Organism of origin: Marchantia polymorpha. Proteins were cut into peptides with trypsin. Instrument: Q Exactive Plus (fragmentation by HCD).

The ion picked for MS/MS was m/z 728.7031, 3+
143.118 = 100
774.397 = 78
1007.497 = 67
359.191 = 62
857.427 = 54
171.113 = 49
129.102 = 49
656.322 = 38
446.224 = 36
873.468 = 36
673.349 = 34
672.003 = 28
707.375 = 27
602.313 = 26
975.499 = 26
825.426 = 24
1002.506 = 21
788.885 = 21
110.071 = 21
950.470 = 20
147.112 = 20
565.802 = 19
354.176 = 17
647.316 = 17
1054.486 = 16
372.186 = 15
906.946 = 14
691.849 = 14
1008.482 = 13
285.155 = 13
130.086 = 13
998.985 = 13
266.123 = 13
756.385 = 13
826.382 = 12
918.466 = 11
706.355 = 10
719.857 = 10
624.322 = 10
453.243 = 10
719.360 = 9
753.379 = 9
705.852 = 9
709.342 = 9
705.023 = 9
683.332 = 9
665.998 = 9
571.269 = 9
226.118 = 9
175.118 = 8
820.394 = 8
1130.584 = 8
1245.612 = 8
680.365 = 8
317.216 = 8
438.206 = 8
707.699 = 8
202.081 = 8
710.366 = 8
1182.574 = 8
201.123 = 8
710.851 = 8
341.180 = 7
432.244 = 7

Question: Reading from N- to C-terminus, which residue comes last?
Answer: Lysine, K.

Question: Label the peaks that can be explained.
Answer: {"147.112": "y(1)+", "359.191": "y(3)+", "446.224": "y(4)+", "602.313": "y(6)+", "673.349": "y(7)+", "774.397": "y(8)+", "873.468": "y(9)+", "1002.506": "y(10)+", "1130.584": "y(11)+", "565.802": "y(11)++", "1245.612": "y(12)+", "753.379": "y(14)++", "788.885": "y(15)++", "857.427": "y(16)++", "906.946": "y(17)++", "950.470": "y(18)++", "1007.497": "y(19)++", "672.003": "y(19)+++", "705.023": "y(20)+++", "171.113": "b(2)+", "285.155": "b(3)+", "372.186": "b(4)+", "826.382": "b(8)+", "1054.486": "b(10)+", "1182.574": "b(11)+", "656.322": "b(12)++", "705.852": "b(13)++", "756.385": "b(14)++", "820.394": "b(16)++", "129.102": "y(1)-H2O+", "130.086": "y(1)-NH3+", "341.180": "y(3)-H2O+", "825.426": "y(16)-CH4SO++", "975.499": "y(19)-CH4SO++", "998.985": "y(19)-NH3++", "354.176": "b(4)-H2O+", "453.243": "b(5)-H2O+", "647.316": "b(12)-H2O++", "143.118": "a(2)+", "201.123": "internal VT", "202.081": "internal NS", "438.206": "internal NSVH", "110.071": "immonium H", "706.355": "b(13)++ isotope"}

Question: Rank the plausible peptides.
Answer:
* AVNSVHAM[Oxidation]IDKEVTAGVSPDK - 0.99